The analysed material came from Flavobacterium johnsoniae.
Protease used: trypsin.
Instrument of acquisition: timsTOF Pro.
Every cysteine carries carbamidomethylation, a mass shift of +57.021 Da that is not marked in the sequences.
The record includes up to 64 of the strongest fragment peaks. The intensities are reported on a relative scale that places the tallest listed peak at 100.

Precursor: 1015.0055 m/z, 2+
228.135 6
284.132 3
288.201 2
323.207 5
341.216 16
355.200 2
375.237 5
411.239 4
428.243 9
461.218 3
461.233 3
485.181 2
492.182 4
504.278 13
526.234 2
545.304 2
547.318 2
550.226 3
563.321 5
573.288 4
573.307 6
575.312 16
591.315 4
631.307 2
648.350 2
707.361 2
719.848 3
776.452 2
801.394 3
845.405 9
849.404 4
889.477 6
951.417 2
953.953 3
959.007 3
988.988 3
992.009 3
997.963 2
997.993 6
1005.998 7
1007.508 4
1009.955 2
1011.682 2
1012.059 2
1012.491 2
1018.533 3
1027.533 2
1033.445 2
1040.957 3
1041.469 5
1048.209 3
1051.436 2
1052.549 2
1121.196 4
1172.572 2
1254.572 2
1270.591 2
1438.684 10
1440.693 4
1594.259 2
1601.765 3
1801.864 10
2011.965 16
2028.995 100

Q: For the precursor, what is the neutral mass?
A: It is 2027.996 Da, since (m/z − 1.00728) × 2 gives that value.

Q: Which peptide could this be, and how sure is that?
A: NLLSYGSNQYNSIAESLR (very strong)

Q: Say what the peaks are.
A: precursor 2029.00, b3 341.22, y5 575.31, y4 504.28, y16 1801.86, y13 1438.68, b4 428.24, precursor-H2O^2 1006.00, y8 889.48, b5-H2O 573.31, b2 228.14, a5 563.32, y3 375.24, b3-H2O 323.21, b5 591.32, b8 849.40, y14^2 801.39, y14 1601.77, y13^2 719.85, y2 288.20, b11 1254.57, b6-NH3 631.31, y9 1052.55

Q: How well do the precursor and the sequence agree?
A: Computed m/z 1015.0029, giving +2.6 ppm error.